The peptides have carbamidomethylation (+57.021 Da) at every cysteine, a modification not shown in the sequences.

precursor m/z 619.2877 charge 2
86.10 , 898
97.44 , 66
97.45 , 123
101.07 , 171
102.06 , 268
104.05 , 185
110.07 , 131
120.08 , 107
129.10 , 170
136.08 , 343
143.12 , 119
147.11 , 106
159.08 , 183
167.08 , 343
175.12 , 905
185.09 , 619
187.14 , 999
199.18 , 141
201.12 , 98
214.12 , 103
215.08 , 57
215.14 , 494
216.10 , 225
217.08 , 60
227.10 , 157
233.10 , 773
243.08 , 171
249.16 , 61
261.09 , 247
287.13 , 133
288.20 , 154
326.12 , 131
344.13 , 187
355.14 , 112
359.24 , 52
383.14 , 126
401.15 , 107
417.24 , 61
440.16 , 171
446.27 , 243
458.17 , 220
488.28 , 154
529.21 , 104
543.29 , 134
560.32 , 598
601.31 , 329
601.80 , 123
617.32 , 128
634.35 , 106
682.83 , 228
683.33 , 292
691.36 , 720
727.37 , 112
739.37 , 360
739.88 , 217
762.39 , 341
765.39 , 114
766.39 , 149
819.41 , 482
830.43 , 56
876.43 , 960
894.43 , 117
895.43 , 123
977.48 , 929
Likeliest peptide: EMTGGAMNSALR 0.99
Share of listed intensity explained: 55%; Bonds covered: 10 of 11; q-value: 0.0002; Source protein: Regulator of G-protein signaling 14 (Rgs14, P97492); Protein positions: 247-258; Protein's organism: Mus musculus; Observed mass: 1236.561 Da
Assigned peaks: 876.43 [y9], 977.48 [y10], 175.12 [y1], 86.10 [Imm-L/I], 233.10 [a2], 691.36 [y6], 560.32 [y5], 819.41 [y8], 762.39 [y7], 102.06 [a1], 261.09 [b2], 446.27 [y4], 216.10 [int. TGG], 458.17 [b5-H2O], 344.13 [b3-H2O], 104.05 [Imm-M], 159.08 [int. TG], 243.08 [b2-H2O], 288.20 [y2], 543.29 [y5-NH3], 287.13 [int. TGGA], 401.15 [b4-H2O], 529.21 [b6-H2O], 359.24 [y3]

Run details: The sample comes from Mus musculus. The sample: material: whole brain lysate immunoprecipitate; treatment: anti-Gαo IP, GDP; dose: 100 µM nucleotide; extract: gel plug in-gel tryptic digest. Protein digestion was performed with trypsin. Spectra were acquired by HCD fragmentation; the instrument was Q Exactive Plus.